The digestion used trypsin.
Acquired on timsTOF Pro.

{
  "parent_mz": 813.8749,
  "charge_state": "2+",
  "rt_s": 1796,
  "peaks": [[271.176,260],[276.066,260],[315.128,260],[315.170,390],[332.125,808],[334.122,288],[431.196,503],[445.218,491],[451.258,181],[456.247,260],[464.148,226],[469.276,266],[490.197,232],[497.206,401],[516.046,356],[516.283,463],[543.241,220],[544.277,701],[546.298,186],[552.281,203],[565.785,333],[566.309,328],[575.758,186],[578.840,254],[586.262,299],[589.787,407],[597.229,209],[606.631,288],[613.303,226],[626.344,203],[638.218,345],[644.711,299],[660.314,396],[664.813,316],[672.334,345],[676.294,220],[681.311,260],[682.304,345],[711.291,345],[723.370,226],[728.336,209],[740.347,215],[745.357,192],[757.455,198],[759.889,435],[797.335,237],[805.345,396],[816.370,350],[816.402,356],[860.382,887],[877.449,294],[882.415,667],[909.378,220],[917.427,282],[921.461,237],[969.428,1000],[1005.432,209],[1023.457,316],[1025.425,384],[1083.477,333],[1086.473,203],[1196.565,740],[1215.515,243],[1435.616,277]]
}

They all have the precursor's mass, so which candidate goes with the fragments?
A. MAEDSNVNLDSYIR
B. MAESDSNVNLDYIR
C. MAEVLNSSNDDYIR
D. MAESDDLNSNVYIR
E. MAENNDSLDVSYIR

Best fit: C
Matched ions (b and y): 2 for A, 2 for B, 9 for C, 2 for D and 2 for E.

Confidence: very strong, 99%
Fragment ions: 451.258 y3, 681.311 y5, 969.428 y8, 1083.477 y9, 1196.565 y10, 332.125 b3, 431.196 b4, 544.277 b5, 745.357 b7, 271.176 y2-NH3, 589.787 y10-H2O 2+, 728.336 b7-NH3, 1435.616 b13-NH3, 516.283 a5, 456.247 int(EVLN)